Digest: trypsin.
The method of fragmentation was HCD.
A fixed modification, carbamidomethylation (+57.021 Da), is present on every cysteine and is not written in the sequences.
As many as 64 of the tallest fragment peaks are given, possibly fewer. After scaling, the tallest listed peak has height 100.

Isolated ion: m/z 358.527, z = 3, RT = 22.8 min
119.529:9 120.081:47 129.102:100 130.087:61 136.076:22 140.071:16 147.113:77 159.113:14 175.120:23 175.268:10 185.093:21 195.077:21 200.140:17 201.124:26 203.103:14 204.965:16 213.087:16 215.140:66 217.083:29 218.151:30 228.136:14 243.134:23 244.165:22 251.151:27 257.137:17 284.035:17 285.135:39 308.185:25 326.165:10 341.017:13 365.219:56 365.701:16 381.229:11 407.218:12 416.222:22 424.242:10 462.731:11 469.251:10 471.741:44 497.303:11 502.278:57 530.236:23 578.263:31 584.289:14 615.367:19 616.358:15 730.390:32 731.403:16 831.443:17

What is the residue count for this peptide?
9 amino acid residues.

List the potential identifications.
1) LETDIHFAK, very high

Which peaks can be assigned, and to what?
y1 (147.113) | y2 (218.151) | y3 (365.219) | y4 (502.278) | y5 (615.367) | y5(2+) (308.185) | y6 (730.390) | y6(2+) (365.701) | y7 (831.443) | y7(2+) (416.222) | b2 (243.134) | y1-18 (129.102) | y1-17 (130.087) | y2-18 (200.140) | y2-17 (201.124) | y7-18(2+) (407.218) | y8-18(2+) (471.741) | a2 (215.140) | internal TD (217.083) | internal IH (251.151) | internal HF (285.135) | Imm-F (120.081)

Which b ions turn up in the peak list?
b2.

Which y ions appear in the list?
y1, y2, y3, y4, y5, y6 and y7.

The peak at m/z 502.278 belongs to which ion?
m/z 502.278 is due to y4, that is, the last 4 residues (HFAK), charge 1+.

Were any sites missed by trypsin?
Count: 0.